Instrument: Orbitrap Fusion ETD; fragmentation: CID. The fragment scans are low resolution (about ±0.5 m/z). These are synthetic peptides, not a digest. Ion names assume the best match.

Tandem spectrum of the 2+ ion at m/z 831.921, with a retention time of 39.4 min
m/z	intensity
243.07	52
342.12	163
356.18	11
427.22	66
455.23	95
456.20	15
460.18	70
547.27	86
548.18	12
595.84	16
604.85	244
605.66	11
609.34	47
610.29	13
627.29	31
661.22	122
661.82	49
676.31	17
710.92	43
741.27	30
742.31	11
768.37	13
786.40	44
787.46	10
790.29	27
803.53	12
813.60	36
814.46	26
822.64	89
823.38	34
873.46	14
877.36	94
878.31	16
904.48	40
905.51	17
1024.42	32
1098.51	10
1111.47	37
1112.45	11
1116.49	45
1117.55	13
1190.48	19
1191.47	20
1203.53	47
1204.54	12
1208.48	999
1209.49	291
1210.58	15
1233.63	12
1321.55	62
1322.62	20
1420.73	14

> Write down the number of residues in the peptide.
15 residues.

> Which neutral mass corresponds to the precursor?
It is 1661.827 Da, since (m/z − 1.00728) × 2 gives that value.

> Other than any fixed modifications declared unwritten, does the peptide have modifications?
No modification to report.

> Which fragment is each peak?
460.18,y4
547.27,y5
676.31,y6
790.29,y7
877.36,y8
1024.42,y9
1111.47,y10
1208.48,y11
604.85,y11(2+)
1321.55,y12
661.22,y12(2+)
710.92,y13(2+)
243.07,b2
342.12,b3
455.23,b4
786.40,b7
873.46,b8
1116.49,b10
1203.53,b11
768.37,b7-H2O
1098.51,b10-H2O
427.22,a4
822.64,p-H2O(2+)
456.20,b4 13C
548.18,y5 13C
787.46,b7 13C
878.31,y8 13C
1112.45,y10 13C
1117.55,b10 13C
1204.54,b11 13C
1209.49,y11 13C
1322.62,y12 13C

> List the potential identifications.
LEVLPSFSNESPTSR, probability 99%

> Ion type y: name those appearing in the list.
y4, y5, y6, y7, y8, y9, y10, y11, y12 and y13.

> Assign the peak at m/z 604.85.
m/z 604.85 corresponds to y11(2+), i.e. the last 11 residues (PSFSNESPTSR), charge 2+.

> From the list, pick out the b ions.
b2, b3, b4, b7, b8, b10 and b11.

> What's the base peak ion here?
m/z 1208.48 corresponds to y11, i.e. the last 11 residues (PSFSNESPTSR), charge 1+.